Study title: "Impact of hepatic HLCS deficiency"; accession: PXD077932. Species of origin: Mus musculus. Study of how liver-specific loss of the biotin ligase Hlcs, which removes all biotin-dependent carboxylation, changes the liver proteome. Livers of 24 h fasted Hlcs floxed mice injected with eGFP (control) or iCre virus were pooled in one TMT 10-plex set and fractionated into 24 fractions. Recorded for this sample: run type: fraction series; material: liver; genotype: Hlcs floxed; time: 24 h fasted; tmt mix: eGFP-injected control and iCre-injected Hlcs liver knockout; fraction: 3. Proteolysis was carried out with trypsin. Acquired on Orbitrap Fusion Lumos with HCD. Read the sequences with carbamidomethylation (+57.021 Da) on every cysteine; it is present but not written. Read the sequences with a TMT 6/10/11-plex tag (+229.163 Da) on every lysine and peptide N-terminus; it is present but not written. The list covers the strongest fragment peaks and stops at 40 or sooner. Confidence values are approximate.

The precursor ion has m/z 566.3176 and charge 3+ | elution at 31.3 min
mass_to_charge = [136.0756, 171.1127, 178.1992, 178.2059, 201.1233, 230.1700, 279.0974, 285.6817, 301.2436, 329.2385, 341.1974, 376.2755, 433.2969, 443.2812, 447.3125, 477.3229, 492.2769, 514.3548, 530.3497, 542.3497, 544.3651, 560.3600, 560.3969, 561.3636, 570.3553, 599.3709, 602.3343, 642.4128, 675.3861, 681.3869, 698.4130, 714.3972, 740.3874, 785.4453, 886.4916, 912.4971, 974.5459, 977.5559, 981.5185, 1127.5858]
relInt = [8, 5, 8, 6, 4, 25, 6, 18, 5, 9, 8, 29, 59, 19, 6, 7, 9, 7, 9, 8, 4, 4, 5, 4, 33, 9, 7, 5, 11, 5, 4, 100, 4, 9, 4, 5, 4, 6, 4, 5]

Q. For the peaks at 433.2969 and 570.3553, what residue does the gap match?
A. Measured gap 137.0584 versus residue mass 137.0589: a match to histidine (H).

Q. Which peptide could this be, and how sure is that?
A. VNVGDPTSQHGK
Conf.: almost certain
Alternatives: none in contention

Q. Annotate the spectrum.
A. 376.2755 y1, 433.2969 y2, 570.3553 y3, 285.6817 y3++, 698.4130 y4, 785.4453 y5, 886.4916 y6, 492.2769 y7++, 329.2385 b1, 443.2812 b2, 542.3497 b3, 599.3709 b4, 714.3972 b5, 912.4971 b7, 1127.5858 b9, 681.3869 y4-NH3, 341.1974 y4-NH3++, 981.5185 b8-H2O, 301.2436 a1, 514.3548 a3, 230.1700 intact tag

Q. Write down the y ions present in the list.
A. y1, y2, y3, y4, y5, y6 and y7.

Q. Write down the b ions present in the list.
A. b1, b2, b3, b4, b5, b7 and b9.